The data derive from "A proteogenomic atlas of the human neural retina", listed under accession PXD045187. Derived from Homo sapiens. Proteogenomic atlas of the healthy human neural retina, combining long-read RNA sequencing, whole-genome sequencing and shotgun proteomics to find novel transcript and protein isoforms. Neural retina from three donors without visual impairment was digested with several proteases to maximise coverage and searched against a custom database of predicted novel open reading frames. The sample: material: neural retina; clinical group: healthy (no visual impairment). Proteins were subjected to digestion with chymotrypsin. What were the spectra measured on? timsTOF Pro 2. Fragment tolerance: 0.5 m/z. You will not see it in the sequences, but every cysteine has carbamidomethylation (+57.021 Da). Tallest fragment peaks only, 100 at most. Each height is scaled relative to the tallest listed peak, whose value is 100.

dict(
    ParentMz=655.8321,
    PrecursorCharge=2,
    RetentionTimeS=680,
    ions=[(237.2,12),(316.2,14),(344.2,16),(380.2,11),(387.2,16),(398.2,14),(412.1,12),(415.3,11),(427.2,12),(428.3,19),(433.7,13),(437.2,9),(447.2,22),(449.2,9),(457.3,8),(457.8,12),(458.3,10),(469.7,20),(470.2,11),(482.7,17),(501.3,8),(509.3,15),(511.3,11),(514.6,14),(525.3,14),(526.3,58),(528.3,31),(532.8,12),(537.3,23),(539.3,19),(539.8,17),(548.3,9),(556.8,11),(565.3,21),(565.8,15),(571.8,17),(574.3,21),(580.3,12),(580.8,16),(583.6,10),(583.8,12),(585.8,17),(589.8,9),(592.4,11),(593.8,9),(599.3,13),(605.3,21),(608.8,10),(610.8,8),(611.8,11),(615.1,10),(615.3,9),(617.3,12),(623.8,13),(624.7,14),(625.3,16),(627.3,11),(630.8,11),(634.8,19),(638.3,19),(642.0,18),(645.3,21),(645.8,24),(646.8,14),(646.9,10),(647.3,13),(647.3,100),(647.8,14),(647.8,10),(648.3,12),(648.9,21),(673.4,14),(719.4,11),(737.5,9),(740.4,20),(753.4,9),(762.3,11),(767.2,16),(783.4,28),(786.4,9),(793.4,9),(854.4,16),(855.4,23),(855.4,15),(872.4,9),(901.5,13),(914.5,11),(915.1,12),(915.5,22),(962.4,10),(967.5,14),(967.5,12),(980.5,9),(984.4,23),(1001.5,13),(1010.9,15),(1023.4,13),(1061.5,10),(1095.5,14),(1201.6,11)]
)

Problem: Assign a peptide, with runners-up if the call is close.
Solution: TNQLAKETDKY 99%

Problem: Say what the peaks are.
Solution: 316.2: a3; 344.2: b3; 457.3: b4; 511.3: b5-17; 526.3: y4; 528.3: b5; 783.4: y6; 854.4: y7; 967.5: y8; 984.4: b9-17; 1001.5: b9; 1095.5: y9

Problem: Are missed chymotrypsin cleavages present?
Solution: Yes; the enzyme missed 1, after L4.

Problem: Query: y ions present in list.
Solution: y4, y6, y7, y8 and y9.

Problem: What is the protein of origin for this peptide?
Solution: Syntaxin-7 (STX7, O15400), residues 59 to 69.